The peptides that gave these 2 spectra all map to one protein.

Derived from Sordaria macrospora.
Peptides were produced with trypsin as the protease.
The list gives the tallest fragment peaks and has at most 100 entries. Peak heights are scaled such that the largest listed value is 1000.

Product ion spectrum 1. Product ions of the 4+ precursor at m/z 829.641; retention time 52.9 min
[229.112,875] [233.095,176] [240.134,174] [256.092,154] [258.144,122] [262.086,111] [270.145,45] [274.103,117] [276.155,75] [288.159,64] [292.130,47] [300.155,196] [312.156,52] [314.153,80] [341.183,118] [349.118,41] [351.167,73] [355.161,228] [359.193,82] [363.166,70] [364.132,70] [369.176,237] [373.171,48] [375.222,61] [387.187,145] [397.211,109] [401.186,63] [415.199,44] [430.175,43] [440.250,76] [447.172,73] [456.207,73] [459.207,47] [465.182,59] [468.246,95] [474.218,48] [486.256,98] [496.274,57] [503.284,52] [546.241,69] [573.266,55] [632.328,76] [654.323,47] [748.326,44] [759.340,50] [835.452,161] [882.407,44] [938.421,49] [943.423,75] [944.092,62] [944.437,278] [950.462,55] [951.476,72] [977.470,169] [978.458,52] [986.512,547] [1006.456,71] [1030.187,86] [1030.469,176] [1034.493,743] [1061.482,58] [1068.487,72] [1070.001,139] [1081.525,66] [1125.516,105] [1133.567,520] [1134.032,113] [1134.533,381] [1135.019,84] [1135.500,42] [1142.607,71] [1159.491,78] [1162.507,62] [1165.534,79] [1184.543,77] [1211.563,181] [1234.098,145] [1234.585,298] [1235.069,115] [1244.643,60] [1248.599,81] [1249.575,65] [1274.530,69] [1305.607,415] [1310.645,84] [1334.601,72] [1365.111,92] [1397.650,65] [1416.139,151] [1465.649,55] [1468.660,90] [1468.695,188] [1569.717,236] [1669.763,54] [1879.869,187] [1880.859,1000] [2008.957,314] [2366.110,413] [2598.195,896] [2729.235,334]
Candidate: IDASVTMMTVEEKPDVTYGDVGGC(+57.02)KEQVEK (0.99)
Peak assignments: y17 (1880.859), y23 (2598.195), y9 (1034.493), y10 (1133.567), y12 (1305.607), y21 (2366.110), y24 (2729.235), y18 (2008.957), b4-H2O (369.176), y14 (1569.717), b3 (300.155), internal-TM (233.095), y8 (977.470), internal-DAS-H2O (256.092), b4 (387.187), y22²⁺ (1234.098), y2-H2O (258.144), internal-KPD (341.183), internal-DAS (274.103), y20²⁺ (1134.032), y20-NH3²⁺ (1125.516), b5 (486.256), b5-H2O (468.246), y24²⁺ (1365.111), y13 (1468.660), a4 (359.193), y11 (1248.599), internal-KPDV (440.250), y5 (632.328), y2 (276.155), internal-TMM (364.132), y25³⁺ (944.092), y3 (375.222), internal-TMMT (465.182), y4 (503.284), internal-PDV (312.156), b26³⁺ (938.421), internal-DASV (373.171), internal-TVEE (459.207)
Further peaks fit a co-eluting peptide: M(+15.99)NSVEMDPEITTFK, charge 2, m/z 829.38; its peaks: b2 (262.086), b3 (349.118), y4 (496.274), y7 (835.452), y9 (1081.525)

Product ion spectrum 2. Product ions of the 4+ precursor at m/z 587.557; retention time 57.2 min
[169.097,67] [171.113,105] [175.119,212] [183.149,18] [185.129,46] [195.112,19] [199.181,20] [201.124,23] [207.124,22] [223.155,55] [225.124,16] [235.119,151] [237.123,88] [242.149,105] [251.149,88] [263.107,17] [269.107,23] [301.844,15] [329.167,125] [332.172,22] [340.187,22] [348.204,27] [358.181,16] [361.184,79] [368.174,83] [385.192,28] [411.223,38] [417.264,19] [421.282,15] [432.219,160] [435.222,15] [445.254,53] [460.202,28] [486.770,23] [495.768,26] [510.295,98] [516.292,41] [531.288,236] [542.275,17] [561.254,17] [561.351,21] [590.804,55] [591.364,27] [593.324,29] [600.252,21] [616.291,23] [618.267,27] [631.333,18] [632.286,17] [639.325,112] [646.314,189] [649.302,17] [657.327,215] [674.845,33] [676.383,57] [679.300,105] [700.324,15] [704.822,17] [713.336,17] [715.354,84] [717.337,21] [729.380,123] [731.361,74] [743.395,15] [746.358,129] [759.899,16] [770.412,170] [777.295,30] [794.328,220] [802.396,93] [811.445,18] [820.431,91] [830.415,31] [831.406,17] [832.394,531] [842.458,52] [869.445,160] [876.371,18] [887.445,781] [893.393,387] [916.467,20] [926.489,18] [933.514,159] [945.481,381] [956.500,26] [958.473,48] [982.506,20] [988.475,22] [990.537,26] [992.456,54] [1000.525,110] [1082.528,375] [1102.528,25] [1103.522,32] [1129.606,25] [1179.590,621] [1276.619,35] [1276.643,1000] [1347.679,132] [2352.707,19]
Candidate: IGVKESDTGLAPPHLWDVAADR (0.99)
Peak assignments: y11 (1276.643), b9 (887.445), y10 (1179.590), y7 (832.394), y8 (945.481), y9 (1082.528), y5 (531.288), y1 (175.119), y6 (646.314), y4 (432.219), internal-PH (235.119), y12 (1347.679), internal-PPHLWD (746.358), b7 (729.380), b10 (1000.525), internal-GLA (242.149), b2 (171.113), b5-NH3 (510.295), internal-HL (251.149), y3 (361.184), internal-AP (169.097), internal-HL-CO (223.155), internal-PPHL (445.254), internal-LA (185.129), internal-KESD (460.202), internal-PHL (348.204), internal-PH-CO (207.124), internal-PPH (332.172), internal-PP (195.112), internal-PPHLW (631.333), b9-H2O²⁺ (435.222)

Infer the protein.
26S proteasome regulatory subunit 7 homolog (SMACR_00604, A0A8S8ZNW1).

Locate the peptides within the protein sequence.
IGVKESDTGLAPPHLWDVAADR (67-88), IDASVTMMTVEEKPDVTYGDVGGCKEQVEK (163-192).

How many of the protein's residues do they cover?
A total of 52 of 439 residues (12%).